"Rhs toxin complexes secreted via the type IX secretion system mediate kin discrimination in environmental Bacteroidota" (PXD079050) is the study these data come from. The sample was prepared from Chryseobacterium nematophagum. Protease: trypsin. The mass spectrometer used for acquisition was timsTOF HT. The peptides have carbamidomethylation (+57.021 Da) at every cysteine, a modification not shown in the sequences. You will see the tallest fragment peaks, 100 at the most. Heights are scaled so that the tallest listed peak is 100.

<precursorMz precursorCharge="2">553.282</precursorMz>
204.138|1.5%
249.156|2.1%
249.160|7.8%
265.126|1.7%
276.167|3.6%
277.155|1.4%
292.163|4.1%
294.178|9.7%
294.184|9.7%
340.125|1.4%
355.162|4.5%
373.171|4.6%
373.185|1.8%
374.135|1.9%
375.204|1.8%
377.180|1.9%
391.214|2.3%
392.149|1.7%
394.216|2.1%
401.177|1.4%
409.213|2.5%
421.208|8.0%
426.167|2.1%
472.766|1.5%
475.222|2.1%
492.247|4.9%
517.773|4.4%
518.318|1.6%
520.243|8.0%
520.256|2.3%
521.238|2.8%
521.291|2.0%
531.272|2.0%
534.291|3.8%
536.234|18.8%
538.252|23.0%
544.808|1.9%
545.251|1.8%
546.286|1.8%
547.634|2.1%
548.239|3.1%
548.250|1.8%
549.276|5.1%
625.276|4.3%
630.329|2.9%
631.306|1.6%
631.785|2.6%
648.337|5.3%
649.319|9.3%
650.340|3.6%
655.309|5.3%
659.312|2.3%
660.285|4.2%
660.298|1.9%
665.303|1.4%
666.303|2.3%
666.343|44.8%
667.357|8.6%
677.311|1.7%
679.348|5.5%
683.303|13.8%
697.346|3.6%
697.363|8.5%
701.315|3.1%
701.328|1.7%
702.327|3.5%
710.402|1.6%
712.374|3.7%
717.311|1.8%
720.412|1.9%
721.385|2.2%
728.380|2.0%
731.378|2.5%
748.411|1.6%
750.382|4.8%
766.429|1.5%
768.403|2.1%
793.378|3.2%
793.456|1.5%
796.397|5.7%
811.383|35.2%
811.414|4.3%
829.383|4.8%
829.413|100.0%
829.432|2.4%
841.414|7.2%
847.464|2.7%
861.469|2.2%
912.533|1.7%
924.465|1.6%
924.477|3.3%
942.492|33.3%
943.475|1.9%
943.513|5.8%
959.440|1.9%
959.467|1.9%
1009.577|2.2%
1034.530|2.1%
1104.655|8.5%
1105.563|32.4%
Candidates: {"YLYKEDFK": "secure"}
PTMs: none
Theoretical neutral mass: 1104.5492 Da
Matched intensity: 62%
Bond coverage: 7 of 7
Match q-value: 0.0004
Source protein: DUF3276 family protein (D1631_17570, A0A3M7TJG7)
Residues: 61-68
Protein's organism: Chryseobacterium nematophagum
Observed mass: 1104.549 Da
Specificity: one end was not made by the enzyme
Peak assignments:
a2 249.160
b2 277.155
y2 294.184
KED-H2O internal 355.162
KED internal 373.171
EDF-H2O internal 374.135
EDF internal 392.149
y3 409.213
YKE internal 421.208
y4-H2O 520.243
LYKE internal 534.291
YKED internal 536.234
y4 538.252
y5-H2O 648.337
y5-NH3 649.319
y5 666.343
b5-H2O 679.348
b5 697.363
y6-H2O 811.383
y6 829.413
y7-H2O 924.477
y7 942.492
b7 959.440
precursor 1105.563